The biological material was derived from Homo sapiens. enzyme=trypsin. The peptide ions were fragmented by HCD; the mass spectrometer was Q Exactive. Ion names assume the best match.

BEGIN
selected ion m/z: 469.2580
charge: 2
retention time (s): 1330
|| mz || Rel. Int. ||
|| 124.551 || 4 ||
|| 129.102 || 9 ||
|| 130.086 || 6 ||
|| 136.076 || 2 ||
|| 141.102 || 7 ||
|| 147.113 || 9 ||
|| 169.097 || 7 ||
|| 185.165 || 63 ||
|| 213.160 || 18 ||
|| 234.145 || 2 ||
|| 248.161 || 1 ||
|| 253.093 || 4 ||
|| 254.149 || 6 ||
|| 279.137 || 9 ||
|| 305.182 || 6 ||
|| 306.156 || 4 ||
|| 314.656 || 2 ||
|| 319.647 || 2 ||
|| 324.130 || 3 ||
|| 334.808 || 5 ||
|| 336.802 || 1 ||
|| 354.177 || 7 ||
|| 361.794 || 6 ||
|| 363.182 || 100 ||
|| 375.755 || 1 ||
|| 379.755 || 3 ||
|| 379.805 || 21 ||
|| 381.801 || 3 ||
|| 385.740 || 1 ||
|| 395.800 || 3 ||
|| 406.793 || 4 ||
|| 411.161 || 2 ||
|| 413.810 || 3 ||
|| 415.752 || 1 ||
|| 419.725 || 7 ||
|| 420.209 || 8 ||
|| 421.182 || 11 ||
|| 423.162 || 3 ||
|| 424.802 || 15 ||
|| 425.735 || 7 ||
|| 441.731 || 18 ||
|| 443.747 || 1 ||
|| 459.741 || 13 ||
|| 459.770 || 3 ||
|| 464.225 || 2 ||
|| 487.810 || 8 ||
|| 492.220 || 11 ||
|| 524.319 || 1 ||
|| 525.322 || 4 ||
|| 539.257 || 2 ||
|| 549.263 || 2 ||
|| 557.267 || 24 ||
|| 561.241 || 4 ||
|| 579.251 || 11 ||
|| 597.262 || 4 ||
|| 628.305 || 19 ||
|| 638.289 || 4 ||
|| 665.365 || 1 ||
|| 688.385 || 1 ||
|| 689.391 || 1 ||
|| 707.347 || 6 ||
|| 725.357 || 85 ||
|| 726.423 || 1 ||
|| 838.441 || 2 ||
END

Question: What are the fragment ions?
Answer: 147.113 (y1), 234.145 (y2), 305.182 (y3), 420.209 (y4), 557.267 (y5), 279.137 (y5^2), 628.305 (y6), 314.656 (y6^2), 725.357 (y7), 363.182 (y7^2), 838.441 (y8), 419.725 (y8^2), 213.160 (b2), 129.102 (y1-H2O), 130.086 (y1-NH3), 539.257 (y5-H2O), 707.347 (y7-H2O), 354.177 (y7-H2O^2), 185.165 (a2), 141.102 (int PA-CO), 169.097 (int PA), 253.093 (int HD), 306.156 (int PAH), 324.130 (int AHD), 411.161 (int HDAS), 421.182 (int PAHD), 492.220 (int PAHDA), 579.251 (int PAHDAS)

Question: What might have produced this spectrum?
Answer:
1) VLPAHDASK: 99%

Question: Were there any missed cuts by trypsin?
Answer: No.

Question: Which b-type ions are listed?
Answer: b2.